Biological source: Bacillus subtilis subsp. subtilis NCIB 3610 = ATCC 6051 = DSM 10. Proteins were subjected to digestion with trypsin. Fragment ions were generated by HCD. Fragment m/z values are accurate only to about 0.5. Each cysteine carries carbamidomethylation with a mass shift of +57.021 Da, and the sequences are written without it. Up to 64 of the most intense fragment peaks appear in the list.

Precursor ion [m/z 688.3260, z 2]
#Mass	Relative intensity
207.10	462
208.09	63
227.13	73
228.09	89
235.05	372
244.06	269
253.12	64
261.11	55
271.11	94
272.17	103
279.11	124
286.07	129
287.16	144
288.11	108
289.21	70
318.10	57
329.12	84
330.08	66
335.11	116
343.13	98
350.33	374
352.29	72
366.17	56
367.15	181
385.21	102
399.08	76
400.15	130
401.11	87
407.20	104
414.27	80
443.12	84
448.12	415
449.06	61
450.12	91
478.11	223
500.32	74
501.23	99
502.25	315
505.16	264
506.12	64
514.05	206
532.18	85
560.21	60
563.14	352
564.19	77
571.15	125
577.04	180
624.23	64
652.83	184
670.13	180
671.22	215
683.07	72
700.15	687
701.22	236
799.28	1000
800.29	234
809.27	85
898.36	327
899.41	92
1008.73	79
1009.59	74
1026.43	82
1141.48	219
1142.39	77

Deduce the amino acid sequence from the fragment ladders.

From precursor m/z 688.3260 and charge 2+, the neutral mass comes to 1374.637 Da.

Series: y; read from: C-terminus; start: water plus a proton (19.018):
y2 335.11: +316.09 = a mass that would fit C(+57.02) + R
y3 448.12: +113.01 = L/I
y4 563.14: +115.02 = D
y5 700.15: +137.01 = H
y6 799.28: +99.13 = V
y7 898.36: +99.08 = V
y8 1026.43: +128.07 = K/Q
y9 1141.48: +115.05 = D
Spacing between the final y ion and MH+: 234.16 = a mass that would fit A + Y, or F + S, or H + P, or M(+15.99) + S

b ladder (N-terminus first), start = proton (1.007):
b2 235.05: +234.04 = a mass that would fit A + Y, or F + S, or H + P, or M(+15.99) + S
b4 478.11: +243.06 = a mass that would fit D + K/Q, or E + N, or G + W, or R + S
b5 577.04: +98.93 = V

From these steps alone: <gap 234.04>D(K/Q)VVHDL<gap 316.09>. I and L are not distinguished.

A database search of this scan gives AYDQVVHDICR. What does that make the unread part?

The gap of 234.04 is AY, calculated 234.100.
The gap of 316.09 is C[Carbamidomethyl]R, calculated 316.132.
Its calculated mass is 1374.635 Da, and the precursor gives 1374.637.

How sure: confident, 99%
Fragment annotation: 207.10 (a(2)); 235.05 (b(2)); 318.10 (y(2)-NH3); 335.11 (y(2)); 400.15 (y(6)++); 407.20 (b(7)++); 448.12 (y(3)); 449.06 (y(3) iso1); 450.12 (a(4)); 478.11 (b(4)); 560.21 (b(5)-NH3); 563.14 (y(4)); 564.19 (y(4) iso1); 571.15 (y(9)++); 577.04 (b(5)); 652.83 (y(10)++); 700.15 (y(5)); 701.22 (y(5) iso1); 799.28 (y(6)); 800.29 (y(6) iso1); 898.36 (y(7)); 899.41 (y(7) iso1); 1026.43 (y(8)); 1141.48 (y(9)); 1142.39 (y(9) iso1)